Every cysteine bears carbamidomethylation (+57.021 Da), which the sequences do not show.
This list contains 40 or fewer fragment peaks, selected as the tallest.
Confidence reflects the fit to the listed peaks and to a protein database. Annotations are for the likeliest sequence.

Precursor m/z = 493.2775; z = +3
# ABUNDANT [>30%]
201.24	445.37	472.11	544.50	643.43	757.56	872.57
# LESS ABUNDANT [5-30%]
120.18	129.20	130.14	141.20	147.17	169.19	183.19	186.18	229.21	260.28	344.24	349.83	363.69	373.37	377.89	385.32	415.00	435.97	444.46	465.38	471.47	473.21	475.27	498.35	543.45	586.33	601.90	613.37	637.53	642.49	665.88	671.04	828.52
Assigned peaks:
147.17 → y1
260.28 → y2
828.52 → y7
415.00 → y7(2+)
471.47 → y8(2+)
601.90 → y10(2+)
637.53 → y11(2+)
665.88 → y12(2+)
444.46 → y12(3+)
129.20 → y1-H2O
120.18 → imm. F
Peptide: M[+15.9949]GANFLKVVNQIK
Confidence: 99%
Modified residues: oxidation on M1
Formula: C66H112N18O18S
Intensity explained: 22%
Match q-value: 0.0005
Neutral mass: 1476.811 Da
Residues the ladder does not order: N4-F5, K7-Q11

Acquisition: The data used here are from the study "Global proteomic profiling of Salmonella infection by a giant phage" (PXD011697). Experimental condition: organism: Salmonella enterica serovar Typhimurium; material: cells; medium: M9CA medium with glucose. The protease used was trypsin. Spectrometer: Orbitrap Fusion Lumos. Expect fragment mass errors of up to 0.5 m/z.